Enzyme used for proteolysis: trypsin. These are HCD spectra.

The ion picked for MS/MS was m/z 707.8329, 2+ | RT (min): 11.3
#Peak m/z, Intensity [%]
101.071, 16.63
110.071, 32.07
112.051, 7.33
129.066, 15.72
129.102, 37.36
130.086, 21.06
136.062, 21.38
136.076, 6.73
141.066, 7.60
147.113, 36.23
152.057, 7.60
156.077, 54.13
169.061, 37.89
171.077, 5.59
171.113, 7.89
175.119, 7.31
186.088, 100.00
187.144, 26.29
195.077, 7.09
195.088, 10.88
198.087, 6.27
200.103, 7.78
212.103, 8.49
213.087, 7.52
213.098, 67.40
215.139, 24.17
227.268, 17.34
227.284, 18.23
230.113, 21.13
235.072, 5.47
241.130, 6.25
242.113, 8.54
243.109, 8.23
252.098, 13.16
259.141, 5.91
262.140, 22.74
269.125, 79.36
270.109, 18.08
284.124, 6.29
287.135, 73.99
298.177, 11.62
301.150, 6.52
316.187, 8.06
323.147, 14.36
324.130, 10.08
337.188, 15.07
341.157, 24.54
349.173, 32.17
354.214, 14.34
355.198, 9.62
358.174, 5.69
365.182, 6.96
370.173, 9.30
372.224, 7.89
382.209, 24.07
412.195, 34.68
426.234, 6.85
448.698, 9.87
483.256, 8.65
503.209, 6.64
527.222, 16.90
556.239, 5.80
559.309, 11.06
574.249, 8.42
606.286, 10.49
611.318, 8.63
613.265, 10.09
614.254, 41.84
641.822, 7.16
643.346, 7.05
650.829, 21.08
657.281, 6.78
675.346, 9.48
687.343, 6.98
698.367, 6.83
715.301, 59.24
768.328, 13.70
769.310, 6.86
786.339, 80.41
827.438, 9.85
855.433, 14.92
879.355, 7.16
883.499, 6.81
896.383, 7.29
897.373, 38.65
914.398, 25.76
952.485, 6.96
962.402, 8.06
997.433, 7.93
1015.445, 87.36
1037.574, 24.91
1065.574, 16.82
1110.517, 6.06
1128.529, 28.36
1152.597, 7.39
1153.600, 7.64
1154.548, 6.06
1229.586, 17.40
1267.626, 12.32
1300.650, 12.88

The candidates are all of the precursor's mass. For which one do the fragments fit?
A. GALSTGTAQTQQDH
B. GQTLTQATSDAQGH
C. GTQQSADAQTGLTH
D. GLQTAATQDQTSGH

Select B (GQTLTQATSDAQGH). Matched b and y fragment ions: 3 for A, 14 for B, 3 for C and 5 for D.

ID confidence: 99%
Ions assigned:
b2: 186.088
y10: 1015.445
y8: 786.339
b3-H2O: 269.125
b3: 287.135
y2: 213.098
y7: 715.301
y1: 156.077
y6: 614.254
y9-NH3: 897.373
b2-NH3: 169.061
y4: 412.195
immonium H: 110.071
y11: 1128.529
int TL-CO: 187.144
y9: 914.398
y3: 341.157
int TL: 215.139
b4-H2O: 382.209
int QT: 230.113
b3-NH3: 270.109
y12: 1229.586
y5: 527.222
immonium Q: 101.071
y3-H2O: 323.147
y8-H2O: 768.328
int TLT-H2O: 298.177
y2-H2O: 195.088
y12-H2O^2: 606.286
y3-NH3: 324.130
y9-H2O^2: 448.698
b5-H2O: 483.256
b6-H2O: 611.318
int QT-H2O: 212.103
int TLT: 316.187
y10-H2O: 997.433
int QA: 200.103
y9-H2O: 896.383
y8-NH3: 769.310
int TQA: 301.150
y11-H2O: 1110.517
a3: 259.141